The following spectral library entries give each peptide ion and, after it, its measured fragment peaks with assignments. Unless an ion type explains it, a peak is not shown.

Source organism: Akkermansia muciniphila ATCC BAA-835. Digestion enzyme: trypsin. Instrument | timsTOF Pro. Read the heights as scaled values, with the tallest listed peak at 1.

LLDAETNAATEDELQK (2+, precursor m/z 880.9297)
275.174,0.02 <y2>
302.135,0.01 <int. AET>
316.111,0.02 <int. DAE>
342.202,0.09 <b3>
388.253,0.04 <y3>
413.238,0.03 <b4>
429.199,0.04 <int. LDAE>
514.284,0.02 <a5>
517.293,0.01 <y4>
542.280,0.19 <b5>
615.330,0.03 <a6>
625.312,0.03 <b6-H2O>
632.323,0.05 <y5>
643.327,0.09 <b6>
710.329,0.05 <y13++>
739.350,0.02 <b7-H2O>
757.373,0.05 <b7>
761.368,0.03 <y6>
811.388,0.04 <b8-NH3>
828.410,0.09 <b8>
862.409,0.17 <y7>
899.449,0.05 <b9>
933.446,0.19 <y8>
1004.488,0.02 <y9>
1118.525,0.03 <y10>
1219.590,0.05 <y11>
1348.621,0.02 <y12>
1534.681,0.06 <y14>
1647.768,0.07 <y15>
1760.849,1.00 <precursor>
Posterior probability: 0.99